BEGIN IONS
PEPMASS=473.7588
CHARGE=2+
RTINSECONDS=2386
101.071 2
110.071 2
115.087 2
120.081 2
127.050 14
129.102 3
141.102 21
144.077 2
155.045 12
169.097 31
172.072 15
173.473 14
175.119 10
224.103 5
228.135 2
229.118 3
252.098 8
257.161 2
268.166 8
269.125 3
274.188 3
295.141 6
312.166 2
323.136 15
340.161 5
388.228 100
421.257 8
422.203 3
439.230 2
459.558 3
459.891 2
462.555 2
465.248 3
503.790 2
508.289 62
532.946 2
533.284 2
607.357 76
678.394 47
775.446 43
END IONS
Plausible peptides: {"GNPAVSFVR": "confident"}
Mods: none; Formula: C42H67N13O12; Error: -0.2 ppm; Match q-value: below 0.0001; Precursor neutral mass: 945.503 Da
Assigned peaks: y7++ = 388.228, y5 = 607.357, y4 = 508.289, y6 = 678.394, y7 = 775.446, PA internal = 169.097, PA-CO internal = 141.102, b2 = 172.072, b4-NH3 = 323.136, b2-NH3 = 155.045, y1 = 175.119, y3 = 421.257, PAV internal = 268.166, b3-NH3 = 252.098, b4 = 340.161, b3 = 269.125, precursor-NH3++ = 465.248, b5-NH3 = 422.203, y2 = 274.188, a4 = 312.166, y2-NH3 = 257.161, b5 = 439.230, a2 = 144.077, imm F = 120.081

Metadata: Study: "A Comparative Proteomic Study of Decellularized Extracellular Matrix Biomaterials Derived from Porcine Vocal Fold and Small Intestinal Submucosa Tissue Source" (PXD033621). Sample from Sus scrofa. Experimental condition: material: vocal fold; treatment: decellularized. Protein cleavage by trypsin. Data were collected on Orbitrap Fusion.